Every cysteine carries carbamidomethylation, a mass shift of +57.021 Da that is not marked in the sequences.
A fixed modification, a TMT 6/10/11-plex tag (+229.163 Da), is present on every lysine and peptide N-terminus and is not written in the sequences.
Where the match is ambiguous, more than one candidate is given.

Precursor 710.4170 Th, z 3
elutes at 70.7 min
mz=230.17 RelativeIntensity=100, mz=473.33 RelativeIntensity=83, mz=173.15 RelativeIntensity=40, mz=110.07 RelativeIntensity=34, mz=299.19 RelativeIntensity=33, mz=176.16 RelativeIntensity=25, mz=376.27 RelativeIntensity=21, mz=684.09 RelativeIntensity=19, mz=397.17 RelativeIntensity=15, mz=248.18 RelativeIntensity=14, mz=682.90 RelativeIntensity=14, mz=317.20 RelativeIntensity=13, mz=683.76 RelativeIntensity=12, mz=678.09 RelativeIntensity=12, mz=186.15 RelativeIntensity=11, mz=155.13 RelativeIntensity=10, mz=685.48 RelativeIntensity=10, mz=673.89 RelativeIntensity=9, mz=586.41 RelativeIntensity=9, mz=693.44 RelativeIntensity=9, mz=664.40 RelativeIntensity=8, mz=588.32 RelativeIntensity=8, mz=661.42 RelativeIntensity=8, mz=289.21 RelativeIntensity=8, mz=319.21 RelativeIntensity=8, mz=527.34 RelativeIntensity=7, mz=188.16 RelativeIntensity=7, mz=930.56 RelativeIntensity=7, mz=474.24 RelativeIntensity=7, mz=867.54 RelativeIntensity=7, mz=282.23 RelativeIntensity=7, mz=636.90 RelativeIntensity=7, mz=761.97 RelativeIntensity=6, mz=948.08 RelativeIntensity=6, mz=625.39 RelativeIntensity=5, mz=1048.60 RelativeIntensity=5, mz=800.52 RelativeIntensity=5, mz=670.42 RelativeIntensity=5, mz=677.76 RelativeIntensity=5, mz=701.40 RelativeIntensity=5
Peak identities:
m/z 110.07: immonium H
m/z 230.17: intact tag
m/z 376.27: y1
m/z 397.17: b1
m/z 473.33: y2
m/z 586.41: y3
m/z 588.32: internal-KDD
m/z 636.90: y7++
m/z 673.89: b8-H3PO4++
m/z 677.76: prec-H3PO4+++
m/z 678.09: prec-H3PO4+++ isotope
m/z 685.48: y4
m/z 693.44: y8++
m/z 701.40: internal-IKDD
m/z 761.97: y9++
Leading candidate: S(+79.97)PLHIKDDVLPK (99%)
Modifications: phosphorylation on S1
Monoisotopic mass: 2128.2266 Da
Precursor mass error: +1.2 ppm
Share of listed intensity explained: 53%
Bond coverage: 8 of 11
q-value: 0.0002
Protein match: Telomere-associated protein RIF1 (RIF1, Q5UIP0)
Species: Homo sapiens
Residues whose order the peaks leave open: P2-L3, K6-D8

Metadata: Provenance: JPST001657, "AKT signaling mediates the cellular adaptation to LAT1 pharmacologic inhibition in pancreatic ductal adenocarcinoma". Organism(s): Homo sapiens. The proteins were cleaved with trypsin. Analysis was carried out on Q Exactive.